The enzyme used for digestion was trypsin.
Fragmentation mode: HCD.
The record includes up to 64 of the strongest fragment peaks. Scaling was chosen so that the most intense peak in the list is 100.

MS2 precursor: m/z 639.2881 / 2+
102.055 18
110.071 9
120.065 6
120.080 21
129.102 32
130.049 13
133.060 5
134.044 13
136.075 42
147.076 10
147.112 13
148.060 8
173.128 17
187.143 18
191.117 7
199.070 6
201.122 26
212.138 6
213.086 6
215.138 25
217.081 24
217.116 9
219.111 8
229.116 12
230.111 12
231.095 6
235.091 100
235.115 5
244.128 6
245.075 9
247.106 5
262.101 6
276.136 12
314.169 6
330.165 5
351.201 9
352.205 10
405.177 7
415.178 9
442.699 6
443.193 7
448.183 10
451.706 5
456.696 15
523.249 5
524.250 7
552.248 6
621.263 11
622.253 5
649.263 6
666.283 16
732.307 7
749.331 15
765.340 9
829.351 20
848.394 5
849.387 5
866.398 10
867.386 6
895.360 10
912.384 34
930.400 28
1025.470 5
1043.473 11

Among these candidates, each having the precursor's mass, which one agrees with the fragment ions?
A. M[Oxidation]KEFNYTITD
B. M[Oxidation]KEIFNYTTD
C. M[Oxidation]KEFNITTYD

Candidate A. b and y ions that find a matching peak: 10 for A, 5 for B and 5 for C.

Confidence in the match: 0.99
Interpreted peaks:
134.04 → y1 +D
235.09 → y2 +T
276.14 → b2 +M[Oxidation]K
405.18 → b3 +E
552.25 → b4 +F
666.28 → b5 +N
829.35 → b6 +Y
415.18 → b6^2
930.40 → b7 +T
1043.47 → b8 +I
217.08 → y2-H2O
330.17 → y3-H2O
212.14 → b2-CH4SO
649.26 → b5-NH3
866.40 → b7-CH4SO
912.38 → b7-H2O
456.70 → b7-H2O^2
1025.47 → b8-H2O
524.25 → a4
187.14 → int TI-CO
215.14 → int TI
102.06 → immonium E
120.08 → immonium F
136.08 → immonium Y